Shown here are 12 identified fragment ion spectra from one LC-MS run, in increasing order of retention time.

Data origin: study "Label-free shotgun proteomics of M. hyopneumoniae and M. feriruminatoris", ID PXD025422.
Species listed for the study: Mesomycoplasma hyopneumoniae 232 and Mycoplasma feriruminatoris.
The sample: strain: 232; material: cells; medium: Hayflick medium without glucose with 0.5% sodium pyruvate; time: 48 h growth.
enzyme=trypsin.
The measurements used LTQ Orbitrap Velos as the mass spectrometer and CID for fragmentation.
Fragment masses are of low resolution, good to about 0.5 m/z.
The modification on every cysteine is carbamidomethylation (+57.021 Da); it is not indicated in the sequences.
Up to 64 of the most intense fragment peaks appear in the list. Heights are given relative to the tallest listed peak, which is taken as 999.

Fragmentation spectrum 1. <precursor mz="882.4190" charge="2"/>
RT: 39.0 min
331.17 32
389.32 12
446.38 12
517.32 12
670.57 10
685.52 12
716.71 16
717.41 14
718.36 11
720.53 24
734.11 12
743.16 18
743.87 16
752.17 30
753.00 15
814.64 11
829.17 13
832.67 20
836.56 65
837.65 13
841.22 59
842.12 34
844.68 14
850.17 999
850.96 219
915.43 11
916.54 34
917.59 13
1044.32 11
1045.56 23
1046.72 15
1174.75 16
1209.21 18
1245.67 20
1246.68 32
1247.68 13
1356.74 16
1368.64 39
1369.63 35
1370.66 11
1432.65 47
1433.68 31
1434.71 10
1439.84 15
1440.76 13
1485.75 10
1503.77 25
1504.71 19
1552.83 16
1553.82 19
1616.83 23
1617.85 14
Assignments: {"331.17": "y3", "517.32": "y5", "916.54": "y8", "1045.56": "y9", "1245.67": "y11", "1246.68": "b10", "1432.65": "b12", "1503.77": "b13", "1616.83": "b14", "917.59": "y8+i", "1046.72": "y9+i", "1247.68": "b10+i", "1433.68": "b12+i", "1504.71": "b13+i", "1617.85": "b14+i"}
Sequence: M(ox)IQEAEENREADALK selected as M+1, probability 0.90
Formula: C71H119N21O29S

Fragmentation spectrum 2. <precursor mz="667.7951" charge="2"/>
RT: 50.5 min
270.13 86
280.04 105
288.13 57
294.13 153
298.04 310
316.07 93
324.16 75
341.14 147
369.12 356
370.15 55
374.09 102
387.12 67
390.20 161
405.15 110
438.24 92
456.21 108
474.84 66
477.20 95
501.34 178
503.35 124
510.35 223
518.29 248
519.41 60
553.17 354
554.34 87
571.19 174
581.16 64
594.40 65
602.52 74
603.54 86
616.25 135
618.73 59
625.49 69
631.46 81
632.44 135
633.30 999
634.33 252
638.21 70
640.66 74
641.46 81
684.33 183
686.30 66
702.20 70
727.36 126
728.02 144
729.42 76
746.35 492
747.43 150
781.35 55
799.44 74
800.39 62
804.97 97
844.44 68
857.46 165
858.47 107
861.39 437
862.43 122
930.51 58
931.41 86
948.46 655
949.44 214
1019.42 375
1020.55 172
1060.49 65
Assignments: {"390.20": "y3", "518.29": "y4", "633.30": "y5", "746.35": "y6", "861.39": "y7", "948.46": "y8", "474.84": "y8(2+)", "1019.42": "y9", "510.35": "y9(2+)", "603.54": "y10(2+)", "316.07": "b2", "387.12": "b3", "702.20": "b6", "1060.49": "b9", "616.25": "y5-NH3", "729.42": "y6-NH3", "844.44": "y7-NH3", "930.51": "y8-H2O", "931.41": "y8-NH3", "298.04": "b2-H2O", "369.12": "b3-H2O", "456.21": "b4-H2O", "571.19": "b5-H2O", "684.33": "b6-H2O", "799.44": "b7-H2O", "288.13": "a2", "519.41": "y4+i", "634.33": "y5+i", "747.43": "y6+i", "862.43": "y7+i", "949.44": "y8+i", "1020.55": "y9+i"}
Sequence: EWASDLN(deam)QDQK, probability 0.95
Formula: C56H83N15O23

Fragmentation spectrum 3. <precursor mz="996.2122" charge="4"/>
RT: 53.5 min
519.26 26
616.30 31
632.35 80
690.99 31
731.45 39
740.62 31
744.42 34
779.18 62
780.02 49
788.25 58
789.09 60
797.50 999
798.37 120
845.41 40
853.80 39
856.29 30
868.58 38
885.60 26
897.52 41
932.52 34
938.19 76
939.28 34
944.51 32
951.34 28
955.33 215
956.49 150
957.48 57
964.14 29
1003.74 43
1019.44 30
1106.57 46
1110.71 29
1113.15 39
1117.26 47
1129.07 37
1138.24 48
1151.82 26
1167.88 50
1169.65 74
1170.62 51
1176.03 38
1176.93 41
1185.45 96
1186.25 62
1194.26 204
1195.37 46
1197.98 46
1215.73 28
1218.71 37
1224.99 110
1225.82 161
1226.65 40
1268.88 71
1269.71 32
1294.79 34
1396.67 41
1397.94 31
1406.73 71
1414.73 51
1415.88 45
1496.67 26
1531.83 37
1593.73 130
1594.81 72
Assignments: {"519.26": "y4", "632.35": "y5", "731.45": "y6", "932.52": "y8", "1019.44": "y9", "1106.57": "y10", "1294.79": "y12", "1496.67": "y14", "1593.73": "y15", "797.50": "y15(2+)", "1224.99": "y23(2+)", "616.30": "b6", "744.42": "b7", "845.41": "b8", "1169.65": "b11", "1531.83": "b15", "1194.26": "b23(2+)", "955.33": "b9-H2O", "956.49": "b9-H2O+i", "1170.62": "b11+i", "1594.81": "y15+i"}
Sequence: GQSQSQQTQPVSTSSPQTSQNSLPN(deam)STSSSNSVLENEK selected as M+2, probability 0.90
Formula: C158H259N49O71

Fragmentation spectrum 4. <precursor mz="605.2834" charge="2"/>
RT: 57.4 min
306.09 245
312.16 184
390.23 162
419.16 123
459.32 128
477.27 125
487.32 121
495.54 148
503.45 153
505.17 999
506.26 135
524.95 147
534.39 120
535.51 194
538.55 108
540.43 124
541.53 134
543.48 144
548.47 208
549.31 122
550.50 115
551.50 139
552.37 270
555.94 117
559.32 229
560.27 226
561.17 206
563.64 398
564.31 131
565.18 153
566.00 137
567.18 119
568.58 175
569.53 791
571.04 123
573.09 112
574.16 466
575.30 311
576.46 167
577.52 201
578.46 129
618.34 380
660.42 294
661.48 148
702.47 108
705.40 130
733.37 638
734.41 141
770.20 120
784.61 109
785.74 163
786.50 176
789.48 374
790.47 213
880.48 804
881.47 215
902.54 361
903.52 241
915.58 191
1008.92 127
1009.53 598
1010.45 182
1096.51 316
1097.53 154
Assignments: {"390.23": "y3", "505.17": "y4", "618.34": "y5", "733.37": "y6", "880.48": "y7", "1009.53": "y8", "1096.51": "y9", "477.27": "b4", "705.40": "b6", "312.16": "b3-H2O", "459.32": "b4-H2O", "564.31": "a5", "506.26": "y4+i", "734.41": "y6+i", "881.47": "y7+i", "1010.45": "y8+i", "1097.53": "y9+i"}
Sequence: ISEFDLN(deam)NEK, probability 0.90; else ISEFDLNN(deam)EK, probability 0.10
Formula: C52H80N12O21

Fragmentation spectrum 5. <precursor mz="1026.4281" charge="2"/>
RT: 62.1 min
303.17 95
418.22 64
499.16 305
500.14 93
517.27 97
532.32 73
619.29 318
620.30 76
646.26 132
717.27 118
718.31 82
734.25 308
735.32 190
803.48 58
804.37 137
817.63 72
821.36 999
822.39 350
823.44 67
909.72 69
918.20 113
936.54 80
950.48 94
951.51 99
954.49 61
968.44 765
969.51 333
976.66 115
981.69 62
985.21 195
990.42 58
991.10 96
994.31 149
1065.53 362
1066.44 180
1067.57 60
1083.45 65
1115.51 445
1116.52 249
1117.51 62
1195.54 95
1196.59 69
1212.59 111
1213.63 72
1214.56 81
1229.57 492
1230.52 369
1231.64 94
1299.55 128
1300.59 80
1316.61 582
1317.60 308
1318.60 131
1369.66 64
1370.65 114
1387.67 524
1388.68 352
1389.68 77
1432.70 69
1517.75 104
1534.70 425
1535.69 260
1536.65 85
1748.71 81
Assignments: {"303.17": "y2", "532.32": "y4", "619.29": "y5", "734.25": "y6", "821.36": "y7", "968.44": "y8", "1115.51": "y9", "1229.57": "y10", "1316.61": "y11", "1387.67": "y12", "1534.70": "y13", "817.63": "y14(2+)", "918.20": "y16(2+)", "517.27": "b5", "735.32": "b7", "936.54": "b9", "1083.45": "b10", "1432.70": "b13", "1748.71": "b16", "803.48": "y7-H2O", "950.48": "y8-H2O", "951.51": "y8-NH3", "1369.66": "y12-H2O", "1370.65": "y12-NH3", "499.16": "b5-H2O", "646.26": "b6-H2O", "1065.53": "b10-H2O", "717.27": "b7-H2O or y6-NH3", "804.37": "b8-H2O or y7-NH3", "1212.59": "b11-H2O or y10-NH3", "1299.55": "b12-H2O or y11-NH3", "620.30": "y5+i", "969.51": "y8+i", "1116.52": "y9+i", "1388.68": "y12+i", "1535.69": "y13+i"}
Sequence: ESSNVM(ox)ASNFFSDSNDQR selected as M+1, probability 0.99
Formula: C82H123N25O35S

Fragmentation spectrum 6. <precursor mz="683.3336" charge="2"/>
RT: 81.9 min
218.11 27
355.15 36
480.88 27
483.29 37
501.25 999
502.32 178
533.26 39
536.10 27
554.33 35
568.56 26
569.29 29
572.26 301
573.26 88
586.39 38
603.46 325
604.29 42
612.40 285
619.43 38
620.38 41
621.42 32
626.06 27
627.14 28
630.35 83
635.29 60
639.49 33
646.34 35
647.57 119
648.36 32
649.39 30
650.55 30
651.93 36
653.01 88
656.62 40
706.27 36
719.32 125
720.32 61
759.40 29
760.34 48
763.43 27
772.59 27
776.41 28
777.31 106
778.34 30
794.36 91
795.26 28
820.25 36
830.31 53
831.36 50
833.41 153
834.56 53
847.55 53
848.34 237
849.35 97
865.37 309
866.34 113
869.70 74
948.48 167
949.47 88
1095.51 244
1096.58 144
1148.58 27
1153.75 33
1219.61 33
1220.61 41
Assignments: {"218.11": "y2", "501.25": "y4", "572.26": "y5", "719.32": "y6", "833.41": "y7", "948.48": "y8", "1095.51": "y9", "612.40": "y10(2+)", "533.26": "b5", "794.36": "b7", "865.37": "b8", "1148.58": "b10", "1219.61": "b11", "483.29": "y4-H2O", "554.33": "y5-H2O", "630.35": "b6-NH3", "776.41": "b7-H2O", "777.31": "b7-NH3", "848.34": "b8-NH3", "502.32": "y4+i", "573.26": "y5+i", "720.32": "y6+i", "778.34": "b7-NH3+i", "795.26": "b7+i", "834.56": "y7+i", "849.35": "b8-NH3+i", "866.34": "b8+i", "949.47": "y8+i", "1096.58": "y9+i"}
Sequence: AAQFN(deam)NFAPWAK, probability 0.90; else AAQFNN(deam)FAPWAK, probability 0.05
Formula: C65H88N16O17

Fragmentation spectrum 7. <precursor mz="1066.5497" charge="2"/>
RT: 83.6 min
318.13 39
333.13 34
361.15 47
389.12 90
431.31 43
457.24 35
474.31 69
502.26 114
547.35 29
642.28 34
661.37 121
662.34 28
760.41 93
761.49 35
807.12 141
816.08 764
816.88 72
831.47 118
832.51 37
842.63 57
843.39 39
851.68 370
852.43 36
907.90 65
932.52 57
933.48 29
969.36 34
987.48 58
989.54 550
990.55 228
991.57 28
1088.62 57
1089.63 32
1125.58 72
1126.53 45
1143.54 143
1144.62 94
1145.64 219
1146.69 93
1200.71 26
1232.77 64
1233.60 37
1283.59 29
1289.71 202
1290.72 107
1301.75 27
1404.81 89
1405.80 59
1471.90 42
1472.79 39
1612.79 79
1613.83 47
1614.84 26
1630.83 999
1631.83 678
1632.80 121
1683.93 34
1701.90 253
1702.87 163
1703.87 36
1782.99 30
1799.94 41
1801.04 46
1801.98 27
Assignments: {"333.13": "y3", "547.35": "y5", "661.37": "y6", "760.41": "y7", "831.47": "y8", "932.52": "y9", "989.54": "y10", "1088.62": "y11", "1145.64": "y12", "1232.77": "y13", "1289.71": "y14", "1404.81": "y15", "1630.83": "y17", "816.08": "y17(2+)", "1701.90": "y18", "851.68": "y18(2+)", "907.90": "y19(2+)", "318.13": "b3", "431.31": "b4", "502.26": "b5", "987.48": "b10", "1143.54": "b12", "1200.71": "b13", "1301.75": "b14", "1471.90": "b16", "1799.94": "b19", "1612.79": "y17-H2O", "807.12": "y17-H2O(2+)", "1683.93": "y18-H2O", "969.36": "b10-H2O", "1125.58": "b12-H2O", "1283.59": "b14-H2O", "1782.99": "b19-NH3", "474.31": "a5", "662.34": "y6+i", "761.49": "y7+i", "832.51": "y8+i", "933.48": "y9+i", "990.55": "y10+i", "1089.63": "y11+i", "1144.62": "b12+i", "1146.69": "y12+i", "1233.60": "y13+i", "1290.72": "y14+i", "1405.80": "y15+i", "1472.79": "b16+i", "1631.83": "y17+i", "1702.87": "y18+i", "1801.04": "b19+i"}
Sequence: GFIIAPEN(deam)GSGVGTAVNTIADK, probability 0.98
Formula: C93H150N24O33

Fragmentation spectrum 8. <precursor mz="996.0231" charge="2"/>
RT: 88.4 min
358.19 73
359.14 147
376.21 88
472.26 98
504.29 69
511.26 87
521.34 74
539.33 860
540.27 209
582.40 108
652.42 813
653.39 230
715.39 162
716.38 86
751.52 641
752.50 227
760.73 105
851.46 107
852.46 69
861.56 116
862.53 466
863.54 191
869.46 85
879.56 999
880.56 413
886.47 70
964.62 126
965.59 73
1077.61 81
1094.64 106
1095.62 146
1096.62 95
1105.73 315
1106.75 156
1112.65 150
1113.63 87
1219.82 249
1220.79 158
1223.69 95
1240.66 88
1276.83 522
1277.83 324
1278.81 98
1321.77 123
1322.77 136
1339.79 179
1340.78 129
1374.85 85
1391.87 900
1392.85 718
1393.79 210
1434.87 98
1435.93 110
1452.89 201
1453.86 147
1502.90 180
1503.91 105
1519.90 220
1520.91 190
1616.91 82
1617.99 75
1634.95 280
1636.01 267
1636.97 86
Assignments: {"376.21": "y3", "539.33": "y4", "652.42": "y5", "751.52": "y6", "879.56": "y7", "1105.73": "y9", "1219.82": "y10", "1276.83": "y11", "1391.87": "y12", "1519.90": "y13", "760.73": "y13(2+)", "1634.95": "y14", "472.26": "b5", "715.39": "b7", "886.47": "b9", "1112.65": "b11", "1240.66": "b12", "1339.79": "b13", "1452.89": "b14", "358.19": "y3-H2O", "521.34": "y4-H2O", "861.56": "y7-H2O", "862.53": "y7-NH3", "1374.85": "y12-NH3", "1502.90": "y13-NH3", "1616.91": "y14-H2O", "582.40": "b6-H2O", "869.46": "b9-NH3", "1094.64": "b11-H2O", "1095.62": "b11-NH3", "1223.69": "b12-NH3", "1321.77": "b13-H2O", "1322.77": "b13-NH3", "1434.87": "b14-H2O", "540.27": "y4+i", "653.39": "y5+i", "716.38": "b7+i", "752.50": "y6+i", "863.54": "y7-NH3+i", "880.56": "y7+i", "1096.62": "b11-NH3+i", "1106.75": "y9+i", "1113.63": "b11+i", "1220.79": "y10+i", "1277.83": "y11+i", "1340.78": "b13+i", "1392.85": "y12+i", "1453.86": "b14+i", "1503.91": "y13-NH3+i", "1520.91": "y13+i", "1636.01": "y14+i"}
Sequence: IGSVDQN(deam)GNLIQVIYQTK, probability 0.95
Formula: C87H143N23O30

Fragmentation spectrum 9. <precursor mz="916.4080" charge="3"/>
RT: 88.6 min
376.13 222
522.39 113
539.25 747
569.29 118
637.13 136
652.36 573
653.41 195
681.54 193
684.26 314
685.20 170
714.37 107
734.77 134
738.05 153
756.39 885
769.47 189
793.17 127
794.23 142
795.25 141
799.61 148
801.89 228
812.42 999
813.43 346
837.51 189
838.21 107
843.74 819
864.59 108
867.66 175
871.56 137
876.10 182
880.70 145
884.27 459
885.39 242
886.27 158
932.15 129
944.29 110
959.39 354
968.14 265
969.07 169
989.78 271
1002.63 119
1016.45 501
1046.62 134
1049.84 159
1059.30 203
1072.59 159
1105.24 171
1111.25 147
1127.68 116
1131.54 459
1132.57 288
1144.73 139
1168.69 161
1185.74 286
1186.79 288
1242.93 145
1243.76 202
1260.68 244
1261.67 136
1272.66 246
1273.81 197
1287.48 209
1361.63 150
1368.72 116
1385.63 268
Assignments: {"376.13": "y3", "539.25": "y4", "652.36": "y5", "812.42": "y6", "959.39": "y7", "1016.45": "y8", "1131.54": "y9", "1260.68": "y10", "1361.63": "y11", "681.54": "y11(2+)", "738.05": "y12(2+)", "801.89": "y13(2+)", "932.15": "y15(2+)", "989.78": "y16(2+)", "1046.62": "y17(2+)", "1111.25": "y18(2+)", "769.47": "b7", "884.27": "b8", "1272.66": "b11", "1385.63": "b12", "968.14": "b17(2+)", "1242.93": "b21(2+)", "684.26": "b12-H2O(2+)", "637.13": "b11(2+) or b6-H2O", "653.41": "y5+i", "813.43": "y6+i", "885.39": "b8+i", "1132.57": "y9+i", "1261.67": "y10+i"}
Sequence: SLPNNENDPYQLTEDGFCIYNSR selected as M+1, probability 0.99
Formula: C117H172N32O43S

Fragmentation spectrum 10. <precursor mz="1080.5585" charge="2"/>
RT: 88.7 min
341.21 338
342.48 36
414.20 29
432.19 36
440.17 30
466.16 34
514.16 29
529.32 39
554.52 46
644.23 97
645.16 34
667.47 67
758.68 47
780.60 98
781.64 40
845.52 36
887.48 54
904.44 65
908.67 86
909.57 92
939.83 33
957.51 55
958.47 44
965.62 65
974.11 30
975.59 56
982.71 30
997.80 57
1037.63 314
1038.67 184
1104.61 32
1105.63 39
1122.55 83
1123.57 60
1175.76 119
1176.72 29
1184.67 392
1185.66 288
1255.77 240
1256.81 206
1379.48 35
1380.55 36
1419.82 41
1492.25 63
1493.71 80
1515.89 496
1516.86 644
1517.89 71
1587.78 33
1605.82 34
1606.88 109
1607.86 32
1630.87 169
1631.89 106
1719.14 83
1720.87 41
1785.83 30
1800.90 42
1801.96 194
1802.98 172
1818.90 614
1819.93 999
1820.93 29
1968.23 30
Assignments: {"341.21": "y3", "554.52": "y5", "667.47": "y6", "780.60": "y7", "908.67": "y8", "1037.63": "y9", "1184.67": "y10", "1255.77": "y11", "1515.89": "y13", "758.68": "y13(2+)", "1630.87": "y14", "974.11": "y17(2+)", "529.32": "b5", "644.23": "b6", "904.44": "b8", "975.59": "b9", "1122.55": "b10", "1605.82": "b14", "1818.90": "b16", "887.48": "b8-NH3", "957.51": "b9-H2O", "1104.61": "b10-H2O", "1105.63": "b10-NH3", "1587.78": "b14-H2O", "1800.90": "b16-H2O", "1801.96": "b16-NH3", "414.20": "a4", "645.16": "b6+i", "781.64": "y7+i", "1038.67": "y9+i", "1123.57": "b10+i", "1185.66": "y10+i", "1256.81": "y11+i", "1631.89": "y14+i", "1802.98": "b16-NH3+i"}
Sequence: VIDNSDPYAFEQIINVPPK selected as M+1, probability 0.98
Formula: C99H151N23O31

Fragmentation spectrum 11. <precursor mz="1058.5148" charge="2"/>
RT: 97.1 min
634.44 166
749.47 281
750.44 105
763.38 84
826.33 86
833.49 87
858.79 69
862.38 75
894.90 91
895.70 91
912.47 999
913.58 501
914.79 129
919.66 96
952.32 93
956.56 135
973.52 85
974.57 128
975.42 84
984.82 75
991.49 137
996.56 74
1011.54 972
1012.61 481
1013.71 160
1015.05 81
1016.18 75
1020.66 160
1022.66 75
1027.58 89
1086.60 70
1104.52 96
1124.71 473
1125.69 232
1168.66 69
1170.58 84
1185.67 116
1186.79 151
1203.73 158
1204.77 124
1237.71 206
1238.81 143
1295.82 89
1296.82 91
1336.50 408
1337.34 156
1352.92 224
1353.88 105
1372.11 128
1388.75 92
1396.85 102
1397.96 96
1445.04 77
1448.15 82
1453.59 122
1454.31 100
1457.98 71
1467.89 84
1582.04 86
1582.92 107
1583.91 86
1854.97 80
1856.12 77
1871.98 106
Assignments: {"634.44": "y5", "749.47": "y6", "912.47": "y7", "1011.54": "y8", "1124.71": "y9", "1237.71": "y10", "1352.92": "y11", "1467.89": "y12", "984.82": "y17(2+)", "763.38": "b7", "991.49": "b9", "1104.52": "b10", "1203.73": "b11", "1871.98": "b16", "973.52": "b9-H2O", "974.57": "b9-NH3", "1086.60": "b10-H2O", "1185.67": "b11-H2O", "750.44": "y6+i", "913.58": "y7+i", "975.42": "b9-NH3+i", "1012.61": "y8+i", "1125.69": "y9+i", "1204.77": "b11+i", "1238.81": "y10+i", "1353.88": "y11+i"}
Sequence: FLGSENDDLLVYDLNYPK selected as M+1, probability 0.99
Formula: C97H143N21O32

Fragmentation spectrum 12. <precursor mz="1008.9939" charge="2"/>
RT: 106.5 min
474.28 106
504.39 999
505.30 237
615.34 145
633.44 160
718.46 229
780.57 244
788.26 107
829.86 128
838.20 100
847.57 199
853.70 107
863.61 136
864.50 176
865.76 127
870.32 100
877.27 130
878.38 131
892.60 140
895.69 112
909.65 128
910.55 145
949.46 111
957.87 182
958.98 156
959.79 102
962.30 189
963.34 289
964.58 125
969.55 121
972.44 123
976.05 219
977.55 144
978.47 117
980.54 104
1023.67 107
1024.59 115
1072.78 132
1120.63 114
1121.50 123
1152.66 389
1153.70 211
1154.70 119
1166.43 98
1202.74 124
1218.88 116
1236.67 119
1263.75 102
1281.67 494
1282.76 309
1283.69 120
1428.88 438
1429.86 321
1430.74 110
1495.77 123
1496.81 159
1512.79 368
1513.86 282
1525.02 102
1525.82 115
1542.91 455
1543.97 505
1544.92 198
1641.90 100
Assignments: {"504.39": "y4", "633.44": "y5", "780.57": "y6", "909.65": "y7", "1023.67": "y8", "1152.66": "y9", "1281.67": "y10", "1428.88": "y11", "1542.91": "y12", "1641.90": "y13", "474.28": "b4", "864.50": "b7", "1236.67": "b10", "1512.79": "b12", "1525.82": "y12-NH3", "718.46": "b6-NH3", "847.57": "b7-NH3", "1495.77": "b12-NH3", "505.30": "y4+i", "1153.70": "y9+i", "1282.76": "y10+i", "1429.86": "y11+i", "1513.86": "b12+i", "1543.97": "y12+i"}
Sequence: IFNVNFEENEFEPLFK selected as M+1, probability 0.99
Formula: C96H134N20O28